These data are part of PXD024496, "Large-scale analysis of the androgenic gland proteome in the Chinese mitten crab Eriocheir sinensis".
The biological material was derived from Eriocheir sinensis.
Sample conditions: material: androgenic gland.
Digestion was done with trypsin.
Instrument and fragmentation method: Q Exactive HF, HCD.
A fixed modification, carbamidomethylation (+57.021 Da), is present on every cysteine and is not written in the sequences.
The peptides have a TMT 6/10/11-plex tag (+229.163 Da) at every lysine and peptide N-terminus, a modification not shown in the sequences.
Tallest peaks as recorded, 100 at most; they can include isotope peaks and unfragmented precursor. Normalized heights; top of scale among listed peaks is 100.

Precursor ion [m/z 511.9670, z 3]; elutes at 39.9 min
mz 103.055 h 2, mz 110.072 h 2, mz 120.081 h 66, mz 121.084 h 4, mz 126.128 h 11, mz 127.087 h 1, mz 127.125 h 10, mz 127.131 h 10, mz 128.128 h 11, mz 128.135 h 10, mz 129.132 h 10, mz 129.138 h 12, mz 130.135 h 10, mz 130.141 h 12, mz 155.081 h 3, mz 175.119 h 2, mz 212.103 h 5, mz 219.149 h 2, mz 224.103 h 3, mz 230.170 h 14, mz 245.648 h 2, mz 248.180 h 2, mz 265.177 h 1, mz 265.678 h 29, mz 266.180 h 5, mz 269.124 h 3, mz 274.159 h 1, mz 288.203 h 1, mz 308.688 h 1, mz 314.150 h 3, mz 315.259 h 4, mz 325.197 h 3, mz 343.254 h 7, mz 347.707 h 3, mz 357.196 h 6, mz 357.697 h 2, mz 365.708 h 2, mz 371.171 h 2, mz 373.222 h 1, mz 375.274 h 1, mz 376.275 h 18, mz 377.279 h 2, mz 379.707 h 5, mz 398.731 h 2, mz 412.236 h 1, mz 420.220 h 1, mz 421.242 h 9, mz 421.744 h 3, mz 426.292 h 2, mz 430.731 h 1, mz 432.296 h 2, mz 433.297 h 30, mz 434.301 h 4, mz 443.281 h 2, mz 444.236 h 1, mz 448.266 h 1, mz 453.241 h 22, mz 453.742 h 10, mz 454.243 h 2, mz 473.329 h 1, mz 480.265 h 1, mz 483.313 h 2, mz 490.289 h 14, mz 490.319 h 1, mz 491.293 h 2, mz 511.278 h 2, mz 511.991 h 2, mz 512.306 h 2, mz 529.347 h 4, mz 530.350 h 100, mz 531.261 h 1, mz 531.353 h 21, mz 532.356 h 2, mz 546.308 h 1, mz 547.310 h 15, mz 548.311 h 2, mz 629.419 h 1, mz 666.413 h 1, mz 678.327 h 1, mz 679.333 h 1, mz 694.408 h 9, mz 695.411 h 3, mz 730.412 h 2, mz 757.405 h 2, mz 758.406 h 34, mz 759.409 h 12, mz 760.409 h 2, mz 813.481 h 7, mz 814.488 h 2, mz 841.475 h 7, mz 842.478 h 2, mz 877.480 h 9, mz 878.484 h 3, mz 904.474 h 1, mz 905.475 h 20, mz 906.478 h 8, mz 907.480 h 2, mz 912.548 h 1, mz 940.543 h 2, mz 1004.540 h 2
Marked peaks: {"530.350": "y3", "120.081": "Imm-F", "758.406": "b5", "433.297": "y2", "265.678": "y3(2+)", "531.353": "y3 13C", "905.475": "b6", "376.275": "y1", "547.310": "b3", "230.170": "whole tag", "490.289": "b2", "129.138": "reporter ion", "130.141": "reporter ion", "759.409": "b5 13C", "126.128": "reporter ion", "128.128": "reporter ion", "128.135": "reporter ion", "127.131": "reporter ion", "127.125": "reporter ion", "129.132": "reporter ion", "130.135": "reporter ion", "694.408": "b5-CH4SO", "877.480": "a6", "906.478": "b6 13C", "343.254": "b1", "841.475": "b6-CH4SO", "266.180": "y3(2+) 13C", "212.103": "internal-PN", "315.259": "a1", "434.301": "y2 13C", "121.084": "Imm-F 13C", "269.124": "internal-GPN", "878.484": "a6 13C", "695.411": "b5-CH4SO 13C", "155.081": "internal-GP", "426.292": "b2-CH4SO", "842.478": "b6-CH4SO 13C", "377.279": "y1 13C", "483.313": "b3-CH4SO", "548.311": "b3 13C", "940.543": "b7-CH4SO", "1004.540": "b7", "532.356": "y3 13C2", "760.409": "b5 13C2", "730.412": "a5", "491.293": "b2 13C", "907.480": "b6 13C2", "127.087": "internal-GP-CO", "629.419": "y4"}
Top hit: IM[Oxidation]GPNFVPGK
How sure: very high
Molecular formula: C65[13C]8H118N14[15N]2O17S; Error: +0.1 ppm; Cleavages seen: 8 of 9; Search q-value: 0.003; Source protein: Elongation factor 2 (EF2, I0CF14); Measured neutral mass: 1532.879 Da